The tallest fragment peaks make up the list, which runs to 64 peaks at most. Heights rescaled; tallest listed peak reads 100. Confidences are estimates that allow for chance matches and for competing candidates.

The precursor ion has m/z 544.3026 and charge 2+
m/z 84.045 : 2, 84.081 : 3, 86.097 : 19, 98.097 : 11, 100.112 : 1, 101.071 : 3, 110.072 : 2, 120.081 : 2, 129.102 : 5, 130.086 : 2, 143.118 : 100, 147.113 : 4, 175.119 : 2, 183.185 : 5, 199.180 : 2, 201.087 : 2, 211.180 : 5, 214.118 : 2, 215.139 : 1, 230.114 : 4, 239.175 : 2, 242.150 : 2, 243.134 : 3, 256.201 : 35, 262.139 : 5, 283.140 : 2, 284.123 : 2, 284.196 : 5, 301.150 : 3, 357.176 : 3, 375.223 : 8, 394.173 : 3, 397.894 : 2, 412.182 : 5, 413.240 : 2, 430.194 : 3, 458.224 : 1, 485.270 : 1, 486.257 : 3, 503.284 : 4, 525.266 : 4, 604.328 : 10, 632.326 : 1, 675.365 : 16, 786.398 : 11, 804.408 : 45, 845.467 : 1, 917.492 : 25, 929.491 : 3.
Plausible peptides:
* [+57.0215]-ILEATQLDK | very likely, 85%
PTMs: carbamidomethylation on the N-terminus
Chemical formula: C47H82N12O17
Precursor mass error: -1.3 ppm
Intensity explained: 86%
Backbone bonds with an ion: 8 of 8
Observed mass: 1086.591 Da
Residues the ladder does not order: none
Explained peaks: y(1) 147.113; y(2) 262.139; y(3) 375.223; y(4) 503.284; y(5) 604.328; y(6) 675.365; y(7) 804.408; y(8) 917.492; b(2) 284.196; b(3) 413.240; y(1)-H2O 129.102; y(1)-NH3 130.086; y(4)-H2O 485.270; y(4)-NH3 486.257; y(7)-H2O 786.398; a(1) 143.118; a(2) 256.201; EA internal 201.087; LE-CO internal 215.139; TQ internal 230.114; QL internal 242.150; LE internal 243.134; ATQ-H2O internal 283.140; ATQ internal 301.150; QLD internal 357.176; EATQ internal 430.194; TQLD internal 458.224; immonium E-H2O 84.045; immonium K-NH3 84.081; immonium L/I 86.097; immonium Q 101.071

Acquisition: The biological source of the sample is Schistosoma mansoni. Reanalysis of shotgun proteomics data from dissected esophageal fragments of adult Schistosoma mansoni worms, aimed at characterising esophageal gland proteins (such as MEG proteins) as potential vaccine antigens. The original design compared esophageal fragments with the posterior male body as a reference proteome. Recorded for this sample: material: esophageal fragment of adult worm; time: adult, 45 days after mouse infection. Proteolysis: trypsin. Run on Q Exactive HF.